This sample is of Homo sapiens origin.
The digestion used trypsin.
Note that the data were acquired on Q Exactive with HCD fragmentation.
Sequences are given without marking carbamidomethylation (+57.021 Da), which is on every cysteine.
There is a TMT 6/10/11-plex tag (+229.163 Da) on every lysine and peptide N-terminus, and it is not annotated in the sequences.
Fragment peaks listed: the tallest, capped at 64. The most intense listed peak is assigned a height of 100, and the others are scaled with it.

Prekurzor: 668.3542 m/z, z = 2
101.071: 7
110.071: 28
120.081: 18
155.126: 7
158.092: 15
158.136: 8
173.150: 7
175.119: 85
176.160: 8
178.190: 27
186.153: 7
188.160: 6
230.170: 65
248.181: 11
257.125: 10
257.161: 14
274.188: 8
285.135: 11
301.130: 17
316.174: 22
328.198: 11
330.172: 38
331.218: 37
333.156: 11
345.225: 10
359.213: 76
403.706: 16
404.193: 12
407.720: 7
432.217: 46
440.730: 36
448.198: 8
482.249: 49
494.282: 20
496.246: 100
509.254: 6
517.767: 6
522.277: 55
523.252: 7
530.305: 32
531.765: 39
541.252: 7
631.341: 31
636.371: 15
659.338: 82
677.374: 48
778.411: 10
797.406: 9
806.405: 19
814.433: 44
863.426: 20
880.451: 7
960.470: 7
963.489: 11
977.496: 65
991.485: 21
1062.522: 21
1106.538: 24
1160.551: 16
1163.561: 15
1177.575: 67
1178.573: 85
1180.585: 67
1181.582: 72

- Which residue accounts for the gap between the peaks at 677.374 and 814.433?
  The residue mass of histidine (H) is 137.059, which matches the gap of 137.059.

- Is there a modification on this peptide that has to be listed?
  None to report.

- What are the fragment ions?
  y1 +R: 175.119
y2 +V: 274.188
y3 +A: 345.225
y5 +GQ: 530.305
y6 +F: 677.374
y7 +H: 814.433
y7²⁺: 407.720
y8 +Y: 977.496
b1 +E: 359.213
b2 +Y: 522.277
b3 +H: 659.338
b4 +F: 806.405
b4²⁺: 403.706
b5 +G: 863.426
b5²⁺: 432.217
b6 +Q: 991.485
b6²⁺: 496.246
b7 +A: 1062.522
b7²⁺: 531.765
y1-NH3: 158.092
y2-NH3: 257.161
y3-NH3: 328.198
y7-NH3: 797.406
y8-NH3: 960.470
b7-NH3²⁺: 523.252
a1: 331.218
a2: 494.282
a3: 631.341
a4: 778.411
a6: 963.489
internal GQA: 257.125
internal HF: 285.135
internal YH: 301.130
internal FGQ: 333.156
internal FGQA: 404.193
internal YHF: 448.198
imm(Q): 101.071
imm(H): 110.071
imm(F): 120.081
intact tag: 230.170

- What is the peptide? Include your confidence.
  EYHFGQAVR, almost certain

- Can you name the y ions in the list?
  y1, y2, y3, y5, y6, y7 and y8.